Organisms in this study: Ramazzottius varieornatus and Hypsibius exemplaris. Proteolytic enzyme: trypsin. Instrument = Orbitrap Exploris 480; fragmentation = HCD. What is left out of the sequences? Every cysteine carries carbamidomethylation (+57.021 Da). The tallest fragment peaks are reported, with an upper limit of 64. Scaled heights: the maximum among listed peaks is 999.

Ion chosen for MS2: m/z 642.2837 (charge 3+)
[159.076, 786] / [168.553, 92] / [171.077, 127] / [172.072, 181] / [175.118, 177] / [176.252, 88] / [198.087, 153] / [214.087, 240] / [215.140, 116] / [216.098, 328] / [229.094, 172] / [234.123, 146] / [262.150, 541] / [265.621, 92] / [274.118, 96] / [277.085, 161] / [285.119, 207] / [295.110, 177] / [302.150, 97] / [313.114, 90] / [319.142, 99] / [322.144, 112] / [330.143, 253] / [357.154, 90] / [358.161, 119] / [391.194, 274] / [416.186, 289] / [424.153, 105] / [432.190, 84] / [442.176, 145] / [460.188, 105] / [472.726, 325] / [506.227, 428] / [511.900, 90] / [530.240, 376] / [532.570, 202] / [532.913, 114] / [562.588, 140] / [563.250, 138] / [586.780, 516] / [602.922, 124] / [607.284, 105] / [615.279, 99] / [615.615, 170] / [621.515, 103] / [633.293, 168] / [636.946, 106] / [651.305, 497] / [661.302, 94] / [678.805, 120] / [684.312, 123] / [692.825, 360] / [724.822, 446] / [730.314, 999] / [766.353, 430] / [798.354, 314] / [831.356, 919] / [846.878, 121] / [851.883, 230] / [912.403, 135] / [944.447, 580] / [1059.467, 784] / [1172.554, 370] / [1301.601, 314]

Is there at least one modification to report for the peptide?
Affirmative: oxidation on M6.

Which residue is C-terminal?
R = arginine.

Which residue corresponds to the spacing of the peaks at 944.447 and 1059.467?
It works out to 115.020, which fits aspartate (D) (residue mass 115.027).

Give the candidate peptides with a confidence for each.
TGGNFM(+15.99)ELDLTSHDESR
Assignment confidence: high

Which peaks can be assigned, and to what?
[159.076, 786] b2 / [168.553, 92] ? / [171.077, 127] ? / [172.072, 181] int(GN) / [175.118, 177] y1 / [176.252, 88] ? / [198.087, 153] b3-H2O / [214.087, 240] ? / [215.140, 116] int(LT) / [216.098, 328] b3 / [229.094, 172] int(GGN) / [234.123, 146] ? / [262.150, 541] y2 / [265.621, 92] ? / [274.118, 96] ? / [277.085, 161] int(M(+15.99)E) / [285.119, 207] ? / [295.110, 177] int(FM(+15.99)) / [302.150, 97] ? / [313.114, 90] b4-NH3 / [319.142, 99] int(GNF) / [322.144, 112] y5^2 / [330.143, 253] b4 / [357.154, 90] ? / [358.161, 119] int(ELD) / [391.194, 274] y3 / [416.186, 289] y7^2 / [424.153, 105] int(FM(+15.99)E) / [432.190, 84] ? / [442.176, 145] ? / [460.188, 105] b5-NH3 / [472.726, 325] y8^2 / [506.227, 428] y4 / [511.900, 90] ? / [530.240, 376] y9^2 / [532.570, 202] ? / [532.913, 114] ? / [562.588, 140] ? / [563.250, 138] ? / [586.780, 516] y10^2 / [602.922, 124] ? / [607.284, 105] ? / [615.279, 99] ? / [615.615, 170] ? / [621.515, 103] ? / [633.293, 168] ? / [636.946, 106] ? / [651.305, 497] y11^2 / [661.302, 94] ? / [678.805, 120] ? / [684.312, 123] ? / [692.825, 360] y12-CH4SO^2 / [724.822, 446] y12^2 / [730.314, 999] y6 / [766.353, 430] y13-CH4SO^2 / [798.354, 314] y13^2 / [831.356, 919] y7 / [846.878, 121] ? / [851.883, 230] ? / [912.403, 135] y16^2 / [944.447, 580] y8 / [1059.467, 784] y9 / [1172.554, 370] y10 / [1301.601, 314] y11